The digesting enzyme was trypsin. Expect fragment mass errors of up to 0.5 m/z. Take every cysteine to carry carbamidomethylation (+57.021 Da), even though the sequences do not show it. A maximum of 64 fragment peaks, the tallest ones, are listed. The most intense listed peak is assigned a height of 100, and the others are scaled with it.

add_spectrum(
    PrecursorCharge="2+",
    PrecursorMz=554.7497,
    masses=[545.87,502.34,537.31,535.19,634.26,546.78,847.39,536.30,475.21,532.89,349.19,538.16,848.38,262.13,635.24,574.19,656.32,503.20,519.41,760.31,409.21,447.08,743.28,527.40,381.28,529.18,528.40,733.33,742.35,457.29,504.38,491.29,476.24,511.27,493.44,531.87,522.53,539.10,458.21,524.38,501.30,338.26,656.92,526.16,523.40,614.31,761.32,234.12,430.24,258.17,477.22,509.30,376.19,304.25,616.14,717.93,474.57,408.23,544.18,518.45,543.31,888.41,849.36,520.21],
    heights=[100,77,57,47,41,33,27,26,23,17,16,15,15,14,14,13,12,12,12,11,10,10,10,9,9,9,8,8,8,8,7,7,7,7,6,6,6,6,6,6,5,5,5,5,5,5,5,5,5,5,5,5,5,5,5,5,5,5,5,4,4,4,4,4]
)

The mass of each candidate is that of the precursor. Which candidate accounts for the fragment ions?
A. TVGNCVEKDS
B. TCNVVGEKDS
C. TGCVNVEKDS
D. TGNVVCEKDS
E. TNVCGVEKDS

Answer: B
The matched b and y ions number 7 for A, 13 for B, 6 for C, 5 for D and 9 for E.

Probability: 99%
Matched peaks: [(349.19, "y_3"), (535.19, "y_5"), (634.26, "y_6"), (733.33, "y_7"), (847.39, "y_8"), (262.13, "b_2"), (376.19, "b_3"), (475.21, "b_4"), (574.19, "b_5"), (760.31, "b_7"), (888.41, "b_8"), (502.34, "b_9++"), (457.29, "b_4-H2O"), (614.31, "b_6-NH3"), (742.35, "b_7-H2O"), (743.28, "b_7-NH3"), (234.12, "a_2"), (447.08, "a_4"), (545.87, "prec-H2O++"), (476.24, "b_4 isotope"), (635.24, "y_6 isotope"), (761.32, "b_7 isotope"), (848.38, "y_8 isotope")]